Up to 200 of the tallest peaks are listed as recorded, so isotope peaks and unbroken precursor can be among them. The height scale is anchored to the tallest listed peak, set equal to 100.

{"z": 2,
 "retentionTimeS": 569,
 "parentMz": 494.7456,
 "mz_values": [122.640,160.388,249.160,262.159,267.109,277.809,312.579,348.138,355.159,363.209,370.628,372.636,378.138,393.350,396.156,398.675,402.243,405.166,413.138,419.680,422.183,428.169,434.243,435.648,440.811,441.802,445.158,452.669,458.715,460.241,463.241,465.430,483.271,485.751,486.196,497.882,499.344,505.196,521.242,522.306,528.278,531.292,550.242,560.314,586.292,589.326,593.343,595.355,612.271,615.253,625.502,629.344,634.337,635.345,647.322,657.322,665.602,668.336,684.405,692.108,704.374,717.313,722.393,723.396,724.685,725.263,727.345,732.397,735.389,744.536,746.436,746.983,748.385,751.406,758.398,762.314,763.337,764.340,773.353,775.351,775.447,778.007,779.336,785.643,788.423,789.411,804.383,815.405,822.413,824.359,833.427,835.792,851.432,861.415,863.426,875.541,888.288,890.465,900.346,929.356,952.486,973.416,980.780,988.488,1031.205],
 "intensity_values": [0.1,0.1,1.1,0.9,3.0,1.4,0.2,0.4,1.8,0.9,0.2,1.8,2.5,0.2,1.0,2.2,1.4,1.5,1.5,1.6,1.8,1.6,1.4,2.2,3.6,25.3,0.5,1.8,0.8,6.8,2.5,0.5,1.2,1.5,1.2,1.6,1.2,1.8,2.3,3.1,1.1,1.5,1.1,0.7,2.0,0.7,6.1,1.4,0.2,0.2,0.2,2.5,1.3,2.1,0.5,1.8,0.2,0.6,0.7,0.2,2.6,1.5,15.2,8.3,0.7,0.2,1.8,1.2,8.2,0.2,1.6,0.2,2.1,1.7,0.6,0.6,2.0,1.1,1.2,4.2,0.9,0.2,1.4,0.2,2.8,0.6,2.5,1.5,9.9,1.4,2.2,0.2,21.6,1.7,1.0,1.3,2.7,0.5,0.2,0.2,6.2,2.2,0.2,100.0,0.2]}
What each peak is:
988.488 → precursor
851.432 → y7
722.393 → y6
723.396 → y6 13C
593.343 → y5
522.306 → y4
267.109 → b2
704.374 → y6-18
378.138 → b3-18
833.427 → y7-18
727.345 → b6
396.156 → b3
Top candidate: HEEAFLSR (firm)
Modified residues: none; Elemental formula: C43H65N13O14; Calculated mass: 987.4774 Da; Bond coverage: 5 of 7; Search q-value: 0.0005; Stretches of unproven order: F5-L6, S7-R8

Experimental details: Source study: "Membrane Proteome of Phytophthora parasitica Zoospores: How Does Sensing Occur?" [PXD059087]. Sample source (organism): Phytophthora nicotianae. Sample conditions: material: zoospore flagella membrane fraction; time: zoospore stage; medium: V8 liquid medium, then 2% water agar for 7 days, zoospores released in water; extract: membrane-enriched (Mem-PER), SDS-PAGE gel band in-gel tryptic digest. Enzyme used for proteolysis: trypsin. Instrument of acquisition: timsTOF Pro.